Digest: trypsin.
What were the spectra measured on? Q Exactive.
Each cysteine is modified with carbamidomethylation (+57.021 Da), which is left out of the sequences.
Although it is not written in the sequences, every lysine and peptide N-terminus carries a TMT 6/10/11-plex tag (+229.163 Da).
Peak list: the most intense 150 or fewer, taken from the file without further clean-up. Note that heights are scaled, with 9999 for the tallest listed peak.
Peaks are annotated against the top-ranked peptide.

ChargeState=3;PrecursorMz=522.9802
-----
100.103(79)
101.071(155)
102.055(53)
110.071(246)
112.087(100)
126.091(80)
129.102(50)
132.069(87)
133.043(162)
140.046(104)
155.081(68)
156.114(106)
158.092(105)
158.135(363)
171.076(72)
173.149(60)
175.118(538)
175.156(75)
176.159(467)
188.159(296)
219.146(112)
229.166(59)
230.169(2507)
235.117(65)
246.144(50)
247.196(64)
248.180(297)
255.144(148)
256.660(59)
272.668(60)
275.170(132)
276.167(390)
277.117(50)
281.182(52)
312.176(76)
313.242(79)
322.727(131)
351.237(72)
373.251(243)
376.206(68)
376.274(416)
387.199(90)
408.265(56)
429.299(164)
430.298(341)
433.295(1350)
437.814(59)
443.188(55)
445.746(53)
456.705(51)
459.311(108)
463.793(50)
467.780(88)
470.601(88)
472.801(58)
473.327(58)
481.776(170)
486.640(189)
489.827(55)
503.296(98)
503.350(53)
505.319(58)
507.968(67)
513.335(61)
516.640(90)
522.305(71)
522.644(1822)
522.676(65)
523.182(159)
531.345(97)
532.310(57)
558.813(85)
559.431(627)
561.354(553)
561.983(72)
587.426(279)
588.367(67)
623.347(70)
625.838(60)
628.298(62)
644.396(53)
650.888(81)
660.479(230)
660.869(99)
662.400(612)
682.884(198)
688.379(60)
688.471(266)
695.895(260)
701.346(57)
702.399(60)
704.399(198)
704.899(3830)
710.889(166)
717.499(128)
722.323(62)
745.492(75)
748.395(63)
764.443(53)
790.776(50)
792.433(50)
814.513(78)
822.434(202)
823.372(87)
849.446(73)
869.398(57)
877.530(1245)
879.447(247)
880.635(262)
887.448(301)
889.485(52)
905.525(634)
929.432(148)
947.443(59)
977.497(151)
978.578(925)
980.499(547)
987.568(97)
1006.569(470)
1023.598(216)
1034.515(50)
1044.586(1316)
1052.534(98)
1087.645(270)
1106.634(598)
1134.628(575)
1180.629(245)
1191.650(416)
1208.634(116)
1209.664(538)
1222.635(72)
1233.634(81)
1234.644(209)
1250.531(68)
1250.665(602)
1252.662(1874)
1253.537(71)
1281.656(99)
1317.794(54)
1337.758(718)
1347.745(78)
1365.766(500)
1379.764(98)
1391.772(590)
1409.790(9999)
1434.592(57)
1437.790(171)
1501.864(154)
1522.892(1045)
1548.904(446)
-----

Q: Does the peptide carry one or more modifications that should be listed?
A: No, nothing to report.

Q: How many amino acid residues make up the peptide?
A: Residue count: 8.

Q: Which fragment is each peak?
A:
ion	m/z
y1	376.27
y2	433.30
y3	561.35
y3++	281.18
y4	662.40
y5	822.43
y6	879.45
y7	980.50
b1	587.43
b2	688.47
b3	745.49
b3++	373.25
b4	905.53
b5	1006.57
b6	1134.63
b7	1191.65
y3-NH3++	272.67
y4-H2O	644.40
b6-H2O++	558.81
a1	559.43
a2	660.48
a3	717.50
a4	877.53
a5	978.58
a6	1106.63
imm(Q)	101.07
imm(C(cam))	133.04
tag ion	230.17

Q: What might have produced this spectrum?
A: KTGCTQGK
P(correct): 0.99
Alternative assignments: none in contention

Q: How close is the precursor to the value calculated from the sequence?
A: m/z (calc) = 522.9795; error = +1.3 ppm.

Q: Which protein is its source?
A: Pyruvate dehydrogenase E1 component subunit alpha (NEMVEDRAFT_v1g233533, A7SRY1), residues 145 to 152.

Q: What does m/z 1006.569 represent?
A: m/z 1006.569 is due to b5, that is, the first 5 residues (KTGCT), charge 1+.

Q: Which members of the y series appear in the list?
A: y1, y2, y3, y4, y5, y6 and y7.